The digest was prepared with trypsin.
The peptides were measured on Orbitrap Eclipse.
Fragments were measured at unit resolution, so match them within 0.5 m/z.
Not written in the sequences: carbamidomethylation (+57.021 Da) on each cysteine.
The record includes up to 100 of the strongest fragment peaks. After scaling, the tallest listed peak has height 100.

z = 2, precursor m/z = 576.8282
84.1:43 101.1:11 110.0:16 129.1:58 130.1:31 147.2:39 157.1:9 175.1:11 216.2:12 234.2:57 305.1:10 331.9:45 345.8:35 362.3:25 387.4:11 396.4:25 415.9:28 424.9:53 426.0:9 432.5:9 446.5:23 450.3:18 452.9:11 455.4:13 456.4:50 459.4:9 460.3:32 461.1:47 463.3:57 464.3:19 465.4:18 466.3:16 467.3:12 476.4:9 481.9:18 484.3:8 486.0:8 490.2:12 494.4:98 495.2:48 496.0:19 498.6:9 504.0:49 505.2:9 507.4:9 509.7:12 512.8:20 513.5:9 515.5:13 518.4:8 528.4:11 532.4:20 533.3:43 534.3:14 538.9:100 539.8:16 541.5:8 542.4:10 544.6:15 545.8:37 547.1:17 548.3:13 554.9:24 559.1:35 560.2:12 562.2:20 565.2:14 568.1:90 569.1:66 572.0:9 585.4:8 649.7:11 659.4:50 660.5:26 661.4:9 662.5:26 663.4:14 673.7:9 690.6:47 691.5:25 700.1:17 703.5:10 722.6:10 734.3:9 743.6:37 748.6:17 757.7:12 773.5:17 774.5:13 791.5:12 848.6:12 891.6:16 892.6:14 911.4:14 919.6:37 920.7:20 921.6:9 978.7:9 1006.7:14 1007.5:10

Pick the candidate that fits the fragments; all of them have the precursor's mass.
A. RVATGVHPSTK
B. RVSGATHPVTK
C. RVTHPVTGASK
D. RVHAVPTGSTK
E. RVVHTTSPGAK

Option C: RVTHPVTGASK. Matches (b and y ions) = 7 for A, 6 for B, 19 for C, 7 for D and 7 for E.

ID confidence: 99%
Ion assignments: 110.0: immonium H | 129.1: a1 | 147.2: y1 | 216.2: y2-H2O | 234.2: y2 | 305.1: y3 | 345.8: b6²⁺ | 362.3: y4 | 424.9: b8²⁺ | 460.3: b9²⁺ | 463.3: y5 | 464.3: y5+i | 476.4: b4-H2O | 494.4: b4 | 504.0: b10²⁺ | 568.1: prec-H2O²⁺ | 659.4: y7 | 660.5: y7+i | 690.6: b6 | 691.5: b6+i | 773.5: b7-H2O | 791.5: b7 | 848.6: b8 | 919.6: b9 | 920.7: b9+i | 1006.7: b10 | 1007.5: b10+i